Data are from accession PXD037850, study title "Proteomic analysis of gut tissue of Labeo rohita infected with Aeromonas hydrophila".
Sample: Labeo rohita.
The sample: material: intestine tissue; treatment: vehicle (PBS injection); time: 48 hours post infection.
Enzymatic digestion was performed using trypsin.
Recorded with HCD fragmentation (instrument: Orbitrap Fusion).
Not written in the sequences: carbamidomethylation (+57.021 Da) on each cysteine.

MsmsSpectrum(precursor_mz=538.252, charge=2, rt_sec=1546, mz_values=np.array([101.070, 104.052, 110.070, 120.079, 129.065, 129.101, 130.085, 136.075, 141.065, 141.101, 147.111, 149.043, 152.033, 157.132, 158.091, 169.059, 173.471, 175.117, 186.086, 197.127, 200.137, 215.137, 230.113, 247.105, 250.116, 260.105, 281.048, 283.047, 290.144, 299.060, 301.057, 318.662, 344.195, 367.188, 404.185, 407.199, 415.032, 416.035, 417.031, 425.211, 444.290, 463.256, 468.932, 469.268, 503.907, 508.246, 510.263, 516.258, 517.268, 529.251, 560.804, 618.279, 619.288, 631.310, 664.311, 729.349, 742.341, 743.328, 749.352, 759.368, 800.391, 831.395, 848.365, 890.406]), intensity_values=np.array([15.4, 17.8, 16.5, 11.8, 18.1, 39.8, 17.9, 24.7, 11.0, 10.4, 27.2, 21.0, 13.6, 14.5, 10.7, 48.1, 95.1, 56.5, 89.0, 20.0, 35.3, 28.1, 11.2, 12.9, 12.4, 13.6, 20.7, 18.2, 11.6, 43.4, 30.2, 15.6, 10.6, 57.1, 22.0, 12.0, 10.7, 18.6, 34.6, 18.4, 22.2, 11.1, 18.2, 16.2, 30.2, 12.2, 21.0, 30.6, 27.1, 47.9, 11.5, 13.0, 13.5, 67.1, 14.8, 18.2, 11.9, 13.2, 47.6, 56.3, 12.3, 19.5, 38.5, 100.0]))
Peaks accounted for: 175.117 [y1], 290.144 [y2], 404.185 [y3], 517.268 [y4], 631.310 [y5], 759.368 [y6], 890.406 [y7], 186.086 [b2], 742.341 [y6-NH3], 169.059 [b2-NH3], 158.091 [a2], 101.070 [Imm-Q], 104.052 [Imm-M]
Best match: GQMQNLNDR
Est. probability: 99%
Modifications: none; Share of listed intensity explained: 32%; Bond coverage: 7 of 8; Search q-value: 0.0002; Residues whose order the peaks leave open: G1-Q2